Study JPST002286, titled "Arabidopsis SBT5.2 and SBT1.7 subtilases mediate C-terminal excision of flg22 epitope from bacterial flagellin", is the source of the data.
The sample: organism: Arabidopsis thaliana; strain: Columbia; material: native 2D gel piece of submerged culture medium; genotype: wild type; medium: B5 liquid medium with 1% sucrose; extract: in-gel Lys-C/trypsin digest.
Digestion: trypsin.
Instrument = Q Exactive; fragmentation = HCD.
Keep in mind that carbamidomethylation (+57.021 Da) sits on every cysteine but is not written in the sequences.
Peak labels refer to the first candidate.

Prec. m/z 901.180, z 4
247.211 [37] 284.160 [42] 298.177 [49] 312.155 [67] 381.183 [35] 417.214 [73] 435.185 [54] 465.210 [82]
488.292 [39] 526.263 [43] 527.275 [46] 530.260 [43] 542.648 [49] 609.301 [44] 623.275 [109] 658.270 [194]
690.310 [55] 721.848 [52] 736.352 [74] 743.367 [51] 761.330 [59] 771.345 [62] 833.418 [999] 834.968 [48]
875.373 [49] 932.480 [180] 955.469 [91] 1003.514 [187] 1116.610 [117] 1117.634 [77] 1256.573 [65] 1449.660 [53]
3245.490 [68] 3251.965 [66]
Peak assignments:
mz,ion
465.210,y4
623.275,y6 +SA
736.352,y7 +L
833.418,y8 +P
417.214,y8++
932.480,y9 +V
1003.514,y10 +A
1116.610,y11 +L
435.185,b4-H2O
298.177,PLS internal
312.155,PDV internal
Proposed sequence: YSTTITDLM(+15.99)NVNAM(+15.99)GAPDVSSGDILAVPLSACASK
P(correct): 0.60
Runners-up: anything else [0.40]
Neutral mass: 3600.691 Da